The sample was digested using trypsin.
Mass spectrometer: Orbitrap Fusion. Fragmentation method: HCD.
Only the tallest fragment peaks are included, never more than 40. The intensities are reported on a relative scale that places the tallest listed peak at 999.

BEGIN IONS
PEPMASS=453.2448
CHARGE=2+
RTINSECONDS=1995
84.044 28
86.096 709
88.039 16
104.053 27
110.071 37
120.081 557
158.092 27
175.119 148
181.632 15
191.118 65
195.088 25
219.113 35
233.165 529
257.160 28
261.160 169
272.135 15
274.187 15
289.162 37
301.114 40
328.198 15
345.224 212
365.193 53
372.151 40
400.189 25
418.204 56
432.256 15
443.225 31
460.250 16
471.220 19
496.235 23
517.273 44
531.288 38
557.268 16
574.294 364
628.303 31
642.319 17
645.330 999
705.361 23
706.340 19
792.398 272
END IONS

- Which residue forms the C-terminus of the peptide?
  Lysine, i.e. K.

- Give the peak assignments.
  84.044 → imm. Q-NH3
86.096 → imm. L/I
120.081 → imm. F
191.118 → internal FA-CO
219.113 → internal FA
233.165 → a2
261.160 → b2
517.273 → b5
557.268 → y5-NH3
574.294 → y5
628.303 → b6-NH3
645.330 → b6
792.398 → y7

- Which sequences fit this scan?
  1. LFAANQNK: very likely
2. LFANAQNK: long shot
Two adjacent residues could be the other way round.

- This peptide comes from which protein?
  Putative MO25-like protein At5g47540 (At5g47540, Q9FGK3), residues 285 to 292 (shared; other genes: 3).

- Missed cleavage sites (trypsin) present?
  No, none.

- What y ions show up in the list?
  y5 and y7.

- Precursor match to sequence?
  Expected m/z 453.2456; deviation -1.8 ppm.